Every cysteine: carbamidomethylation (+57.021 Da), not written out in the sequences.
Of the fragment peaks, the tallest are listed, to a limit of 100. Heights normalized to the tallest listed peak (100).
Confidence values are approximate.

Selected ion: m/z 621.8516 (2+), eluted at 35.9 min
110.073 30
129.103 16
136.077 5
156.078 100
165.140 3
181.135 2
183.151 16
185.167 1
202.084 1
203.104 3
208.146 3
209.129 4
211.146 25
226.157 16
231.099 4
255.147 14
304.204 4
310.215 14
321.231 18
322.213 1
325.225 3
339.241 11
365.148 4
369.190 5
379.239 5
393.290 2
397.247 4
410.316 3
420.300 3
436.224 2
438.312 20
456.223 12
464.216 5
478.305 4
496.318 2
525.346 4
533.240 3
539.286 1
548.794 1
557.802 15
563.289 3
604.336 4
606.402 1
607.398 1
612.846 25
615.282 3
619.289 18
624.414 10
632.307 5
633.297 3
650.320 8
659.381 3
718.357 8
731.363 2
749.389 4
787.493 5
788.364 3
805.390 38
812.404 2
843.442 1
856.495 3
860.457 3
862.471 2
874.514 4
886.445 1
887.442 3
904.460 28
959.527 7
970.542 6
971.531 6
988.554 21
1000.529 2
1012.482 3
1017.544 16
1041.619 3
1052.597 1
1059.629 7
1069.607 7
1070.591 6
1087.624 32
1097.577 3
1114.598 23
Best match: KPLVSVYSNVH
Confidence in the match: very high
Also possible: none
Mods: none
Chemical formula: C57H91N15O16
Monoisotopic mass: 1241.6768 Da
Precursor error: +9.5 ppm
Bond coverage: 10 of 10
Protein match: Malonyl-CoA-acyl carrier protein transacylase, mitochondrial (MCAT, Q8IVS2)
Position in protein: 292-302
Taxon: Homo sapiens
Ions assigned: 156.08 (y1); 805.39 (y7); 1087.62 (b10); 110.07 (imm H); 904.46 (y8); 211.15 (internal-PL); 612.85 (parent-H2O^2); 1114.60 (y10); 988.55 (b9); 438.31 (b4); 619.29 (y5); 321.23 (b3-H2O); 183.15 (internal-PL-CO); 1017.54 (y9); 226.16 (b2); 557.80 (y10^2); 255.15 (y2); 310.22 (internal-PLV); 456.22 (y4); 339.24 (b3); 624.41 (b6); 718.36 (y6); 1069.61 (b10-H2O); 1059.63 (a10); 1070.59 (b10-NH3); 970.54 (b9-H2O); 971.53 (b9-NH3); 464.22 (internal-VYSN); 369.19 (y3); 136.08 (imm Y); 874.51 (b8); 525.35 (b5); 397.25 (internal-PLVS); 209.13 (b2-NH3); 365.15 (internal-YSN); 410.32 (a4); 208.15 (b2-H2O); 788.36 (y7-NH3); 1097.58 (y10-NH3); 856.50 (b8-H2O); 420.30 (b4-H2O); 659.38 (internal-PLVSVY); 496.32 (internal-PLVSV); 548.79 (y10-H2O^2); 606.40 (b6-H2O); 322.21 (b3-NH3); 202.08 (internal-SN); 886.45 (y8-H2O)

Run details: This sample is of Homo sapiens origin. Which fragmentation method? HCD.